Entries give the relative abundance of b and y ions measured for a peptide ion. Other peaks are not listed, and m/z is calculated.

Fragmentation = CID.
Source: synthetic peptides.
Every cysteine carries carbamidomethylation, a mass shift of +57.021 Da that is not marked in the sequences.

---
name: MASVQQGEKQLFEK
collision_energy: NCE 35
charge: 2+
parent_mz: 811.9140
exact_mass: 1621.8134
ms2:
- [276.155, 11, "y(2)"]
- [290.117, 8, "b(3)"]
- [389.185, 8, "b(4)"]
- [423.224, 33, "y(3)"]
- [461.256, 2, "y(7)²⁺"]
- [480.234, 8, "b(9)²⁺"]
- [489.766, 5, "y(8)²⁺"]
- [517.244, 9, "b(5)"]
- [536.308, 30, "y(4)"]
- [544.264, 14, "b(10)²⁺"]
- [617.825, 15, "y(10)²⁺"]
- [645.302, 31, "b(6)"]
- [664.366, 25, "y(5)"]
- [667.359, 34, "y(11)²⁺"]
- [674.340, 12, "b(12)²⁺"]
- [702.324, 22, "b(7)"]
- [710.875, 77, "y(12)²⁺"]
- [738.861, 38, "b(13)²⁺"]
- [746.394, 12, "y(13)²⁺"]
- [792.461, 47, "y(6)"]
- [831.367, 13, "b(8)"]
- [921.504, 12, "y(7)"]
- [959.461, 17, "b(9)"]
- [978.525, 100, "y(8)"]
- [1087.520, 16, "b(10)"]
- [1106.584, 31, "y(9)"]
- [1200.604, 33, "b(11)"]
- [1234.643, 29, "y(10)"]
- [1333.711, 6, "y(11)"]
- [1347.673, 24, "b(12)"]
- [1420.743, 6, "y(12)"]
- [1476.715, 20, "b(13)"]
- [1491.780, 2, "y(13)"]

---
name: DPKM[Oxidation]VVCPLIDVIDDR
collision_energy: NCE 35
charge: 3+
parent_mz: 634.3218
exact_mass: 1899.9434
ms2:
- [203.090, 1, "y(3)²⁺"]
- [213.087, 1, "b(2)"]
- [290.146, 7, "y(2)"]
- [294.147, 1, "b(5)²⁺"]
- [309.166, 1, "y(5)²⁺"]
- [341.182, 2, "b(3)"]
- [343.681, 4, "b(6)²⁺"]
- [405.173, 14, "y(3)"]
- [423.696, 19, "b(7)²⁺"]
- [472.222, 6, "b(8)²⁺"]
- [479.764, 5, "y(8)²⁺"]
- [488.217, 4, "b(4)"]
- [518.257, 45, "y(4)"]
- [528.764, 71, "b(9)²⁺"]
- [585.307, 100, "b(10)²⁺"]
- [587.286, 10, "b(5)"]
- [608.306, 30, "y(10)²⁺"]
- [617.325, 27, "y(5)"]
- [642.820, 11, "b(11)²⁺"]
- [657.840, 8, "y(11)²⁺"]
- [686.354, 26, "b(6)"]
- [692.354, 53, "b(12)²⁺"]
- [707.374, 6, "y(12)²⁺"]
- [732.352, 81, "y(6)"]
- [748.896, 27, "b(13)²⁺"]
- [780.892, 3, "y(13)²⁺"]
- [806.410, 10, "b(14)²⁺"]
- [844.939, 2, "y(14)²⁺"]
- [845.436, 31, "y(7)"]
- [846.385, 37, "b(7)"]
- [863.923, 3, "b(15)²⁺"]
- [893.466, 4, "y(15)²⁺"]
- [943.438, 1, "b(8)"]
- [958.520, 3, "y(8)"]
- [1055.573, 21, "y(9)"]
- [1056.522, 17, "b(9)"]
- [1169.606, 1, "b(10)"]
- [1215.604, 2, "y(10)"]
- [1284.633, 1, "b(11)"]
- [1314.672, 1, "y(11)"]
- [1383.701, 1, "b(12)"]

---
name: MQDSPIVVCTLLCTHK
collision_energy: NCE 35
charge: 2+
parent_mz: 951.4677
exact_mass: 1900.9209
ms2:
- [375.133, 1, "b(3)"]
- [462.165, 6, "b(4)"]
- [545.250, 3, "y(4)"]
- [559.218, 4, "b(5)"]
- [566.286, 4, "y(9)²⁺"]
- [658.334, 19, "y(5)"]
- [672.302, 19, "b(6)"]
- [672.362, 19, "y(11)²⁺"]
- [764.405, 30, "y(13)²⁺"]
- [771.371, 26, "b(7)"]
- [771.418, 26, "y(6)"]
- [821.918, 46, "y(14)²⁺"]
- [870.439, 16, "b(8)"]
- [872.466, 7, "y(7)"]
- [878.415, 26, "b(15)²⁺"]
- [1032.496, 35, "y(8)"]
- [1131.517, 67, "b(10)"]
- [1131.565, 67, "y(9)"]
- [1230.633, 40, "y(10)"]
- [1244.601, 6, "b(11)"]
- [1343.717, 13, "y(11)"]
- [1357.685, 7, "b(12)"]
- [1440.770, 100, "y(12)"]
- [1517.716, 3, "b(13)"]
- [1527.802, 7, "y(13)"]
- [1642.829, 10, "y(14)"]
- [1755.823, 5, "b(15)"]